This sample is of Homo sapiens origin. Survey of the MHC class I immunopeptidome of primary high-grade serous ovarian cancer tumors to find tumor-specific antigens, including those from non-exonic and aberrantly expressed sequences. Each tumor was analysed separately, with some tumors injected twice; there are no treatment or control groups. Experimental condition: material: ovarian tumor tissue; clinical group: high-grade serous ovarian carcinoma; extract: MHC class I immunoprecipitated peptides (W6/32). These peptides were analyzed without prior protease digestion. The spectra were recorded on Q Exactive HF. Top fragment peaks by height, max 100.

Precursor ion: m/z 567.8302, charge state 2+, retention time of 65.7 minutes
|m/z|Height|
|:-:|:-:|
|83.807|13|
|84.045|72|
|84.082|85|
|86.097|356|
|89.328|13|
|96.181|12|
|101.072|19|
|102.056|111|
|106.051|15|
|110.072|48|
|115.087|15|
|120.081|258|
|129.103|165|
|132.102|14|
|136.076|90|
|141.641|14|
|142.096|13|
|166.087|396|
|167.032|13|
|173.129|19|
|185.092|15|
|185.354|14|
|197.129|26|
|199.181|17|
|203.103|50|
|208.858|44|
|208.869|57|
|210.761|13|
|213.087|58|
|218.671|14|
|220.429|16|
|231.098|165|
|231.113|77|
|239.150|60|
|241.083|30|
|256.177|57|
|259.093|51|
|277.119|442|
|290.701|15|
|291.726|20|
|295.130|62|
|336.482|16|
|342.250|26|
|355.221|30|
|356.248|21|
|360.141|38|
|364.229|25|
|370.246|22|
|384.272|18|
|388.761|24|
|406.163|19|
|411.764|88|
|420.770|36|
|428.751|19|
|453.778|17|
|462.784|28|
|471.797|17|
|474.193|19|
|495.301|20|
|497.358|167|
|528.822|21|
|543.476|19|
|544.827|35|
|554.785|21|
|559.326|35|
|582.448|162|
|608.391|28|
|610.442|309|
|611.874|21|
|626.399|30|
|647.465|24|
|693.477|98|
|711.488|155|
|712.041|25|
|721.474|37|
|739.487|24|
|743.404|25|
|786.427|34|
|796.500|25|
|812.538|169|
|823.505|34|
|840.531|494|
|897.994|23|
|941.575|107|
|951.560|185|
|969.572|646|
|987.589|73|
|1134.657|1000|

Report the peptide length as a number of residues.
9 residues in total.

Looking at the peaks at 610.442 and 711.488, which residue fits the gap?
The observed gap, 101.046, agrees with the residue mass of threonine (T), 101.048.

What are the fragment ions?
* 166.087 = y1
* 295.130 = y2
* 256.177 = b2
* 384.272 = b3
* 497.358 = b4
* 610.442 = b5
* 711.488 = b6
* 356.248 = b6++
* 840.531 = b7
* 420.770 = b7++
* 969.572 = b8
* 277.119 = y2-H2O
* 406.163 = y3-H2O
* 239.150 = b2-NH3
* 693.477 = b6-H2O
* 823.505 = b7-NH3
* 411.764 = b7-H2O++
* 951.560 = b8-H2O
* 582.448 = a5
* 812.538 = a7
* 941.575 = a8
* 1134.657 = precursor
* 203.103 = TE-CO internal
* 213.087 = TE-H2O internal
* 231.098 = TE internal
* 241.083 = EE-H2O internal
* 259.093 = EE internal
* 360.141 = TEE internal
* 84.045 = E-H2O immonium
* 84.082 = K-NH3 immonium
* 86.097 = L/I immonium
* 102.056 = E immonium
* 120.081 = F immonium

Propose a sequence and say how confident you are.
1. VRKLITEEF (near certain)

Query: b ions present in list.
b2, b3, b4, b5, b6, b7 and b8.

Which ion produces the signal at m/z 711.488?
It is b6 at m/z 711.488: the first 6 residues (VRKLIT), charge 1+.

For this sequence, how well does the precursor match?
Compared with the calculated m/z (567.8295), the error amounts to +1.2 ppm.

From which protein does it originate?
Necdin (NDN, Q99608), residues 231 to 239.